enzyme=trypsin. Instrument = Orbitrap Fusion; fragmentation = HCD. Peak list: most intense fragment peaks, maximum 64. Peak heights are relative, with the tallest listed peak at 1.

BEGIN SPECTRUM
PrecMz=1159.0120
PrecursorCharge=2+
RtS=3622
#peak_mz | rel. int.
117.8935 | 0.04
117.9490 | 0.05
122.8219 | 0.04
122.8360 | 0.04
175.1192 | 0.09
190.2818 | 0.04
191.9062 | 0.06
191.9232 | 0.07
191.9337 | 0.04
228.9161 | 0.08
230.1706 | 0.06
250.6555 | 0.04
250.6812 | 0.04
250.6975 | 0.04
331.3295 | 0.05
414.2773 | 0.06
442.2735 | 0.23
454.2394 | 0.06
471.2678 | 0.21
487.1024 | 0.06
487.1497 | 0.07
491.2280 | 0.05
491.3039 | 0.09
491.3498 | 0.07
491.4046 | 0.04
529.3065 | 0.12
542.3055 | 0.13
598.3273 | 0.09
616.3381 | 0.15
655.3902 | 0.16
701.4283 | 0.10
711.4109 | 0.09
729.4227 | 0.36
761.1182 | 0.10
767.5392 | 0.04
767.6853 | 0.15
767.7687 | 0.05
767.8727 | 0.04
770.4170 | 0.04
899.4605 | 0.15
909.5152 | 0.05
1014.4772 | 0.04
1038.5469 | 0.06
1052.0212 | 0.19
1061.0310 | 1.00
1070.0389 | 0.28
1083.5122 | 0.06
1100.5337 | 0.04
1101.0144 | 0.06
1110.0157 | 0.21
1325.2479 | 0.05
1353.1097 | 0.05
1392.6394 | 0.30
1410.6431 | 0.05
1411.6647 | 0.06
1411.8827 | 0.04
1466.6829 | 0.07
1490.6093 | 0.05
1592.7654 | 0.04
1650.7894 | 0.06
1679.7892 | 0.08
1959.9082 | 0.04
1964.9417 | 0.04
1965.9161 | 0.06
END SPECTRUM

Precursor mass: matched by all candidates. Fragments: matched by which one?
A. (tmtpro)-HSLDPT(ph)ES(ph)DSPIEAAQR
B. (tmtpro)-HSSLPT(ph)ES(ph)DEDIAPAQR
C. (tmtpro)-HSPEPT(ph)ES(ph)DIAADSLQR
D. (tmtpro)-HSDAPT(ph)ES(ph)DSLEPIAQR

B = (tmtpro)-HSSLPT(ph)ES(ph)DEDIAPAQR. Matches among the b and y ions: 3 for A, 10 for B, 3 for C and 3 for D.

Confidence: very strong
Peak identities:
mz,ion
175.12,y1
414.28,a1
442.27,b1
454.24,y4-NH3
471.27,y4
529.31,b2
542.31,y5
598.33,b3-H2O
616.34,b3
655.39,y6
701.43,a4
711.41,b4-H2O
729.42,b4
770.42,y7
899.46,y8
909.52,b6-H3PO4
1038.55,b7-H3PO4
1083.51,y10-H3PO4
1110.02,parent-H3PO4++
1490.61,y13-H3PO4